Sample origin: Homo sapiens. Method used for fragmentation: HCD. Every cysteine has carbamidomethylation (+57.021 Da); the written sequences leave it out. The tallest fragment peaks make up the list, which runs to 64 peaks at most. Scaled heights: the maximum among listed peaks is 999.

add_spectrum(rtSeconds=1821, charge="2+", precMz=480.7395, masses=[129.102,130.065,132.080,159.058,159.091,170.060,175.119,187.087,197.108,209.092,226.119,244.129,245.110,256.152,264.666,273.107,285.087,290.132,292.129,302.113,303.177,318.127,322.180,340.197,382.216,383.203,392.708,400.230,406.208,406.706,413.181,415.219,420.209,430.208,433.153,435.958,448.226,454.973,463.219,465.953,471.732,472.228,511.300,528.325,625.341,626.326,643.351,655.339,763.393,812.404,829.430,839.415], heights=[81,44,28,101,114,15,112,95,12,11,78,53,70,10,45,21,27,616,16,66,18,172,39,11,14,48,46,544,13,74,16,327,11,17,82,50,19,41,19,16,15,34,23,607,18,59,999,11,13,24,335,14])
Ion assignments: 643.35 y5; 290.13 a2; 528.33 y4; 400.23 y3; 829.43 y6; 415.22 y6++; 318.13 b2; 159.09 Imm-W; 175.12 y1; 433.15 b3; 226.12 PQ internal; 406.71 y6-NH3++; 302.11 WD internal; 626.33 y5-NH3; 244.13 DK internal; 383.20 y3-NH3; 264.67 y4++; 322.18 y5++; 472.23 precursor-NH3++; 812.40 y6-NH3; 511.30 y4-NH3; 303.18 y2; 625.34 y5-H2O; 430.21 WDK internal; 471.73 precursor-H2O++; 382.22 y3-H2O; 256.15 y4-NH3++
Best match: MWDKPQR
Match probability: 0.99
Runners-up: nothing close
Mods: none
Formula: C42H65N13O11S
Monoisotopic mass: 959.4647 Da
Error: -0.3 ppm
Bond coverage: 6 of 6
Protein's organism: Homo sapiens
Measured neutral mass: 959.464 Da
Residues whose order the peaks leave open: none